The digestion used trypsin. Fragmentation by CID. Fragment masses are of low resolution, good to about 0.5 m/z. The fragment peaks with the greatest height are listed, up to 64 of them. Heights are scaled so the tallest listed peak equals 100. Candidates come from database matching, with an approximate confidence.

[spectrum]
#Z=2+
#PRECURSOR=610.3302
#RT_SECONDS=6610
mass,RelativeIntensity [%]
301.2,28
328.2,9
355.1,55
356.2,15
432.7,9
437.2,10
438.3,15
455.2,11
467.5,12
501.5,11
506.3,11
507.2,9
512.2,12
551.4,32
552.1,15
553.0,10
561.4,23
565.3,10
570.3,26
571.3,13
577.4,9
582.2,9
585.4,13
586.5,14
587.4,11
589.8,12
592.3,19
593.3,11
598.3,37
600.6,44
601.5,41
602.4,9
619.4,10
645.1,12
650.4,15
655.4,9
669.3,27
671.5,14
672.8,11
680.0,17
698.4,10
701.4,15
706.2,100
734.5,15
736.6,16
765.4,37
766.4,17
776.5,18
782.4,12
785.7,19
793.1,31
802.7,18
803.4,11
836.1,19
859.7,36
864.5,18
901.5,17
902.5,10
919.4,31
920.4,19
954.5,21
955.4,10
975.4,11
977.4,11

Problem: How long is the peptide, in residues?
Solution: A total of 11 residues.

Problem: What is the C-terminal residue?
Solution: Lysine, K.

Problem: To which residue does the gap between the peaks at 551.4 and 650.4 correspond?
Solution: Spacing 99.0 -> valine (V), residue mass 99.1.

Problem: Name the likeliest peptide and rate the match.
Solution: (pyro)-QMIVDVLHPGK (very high)

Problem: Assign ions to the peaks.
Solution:
301.2: y3
328.2: a3
356.2: b3
432.7: y8++
437.2: b4-H2O
438.3: y4 or b4-NH3
455.2: b4
551.4: y5
570.3: b5
571.3: b5 isotope
650.4: y6
669.3: b6
765.4: y7
766.4: y7 isotope
782.4: b7
864.5: y8
901.5: b8-H2O
919.4: b8
920.4: b8 isotope

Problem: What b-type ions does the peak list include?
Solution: b3, b4, b5, b6, b7 and b8.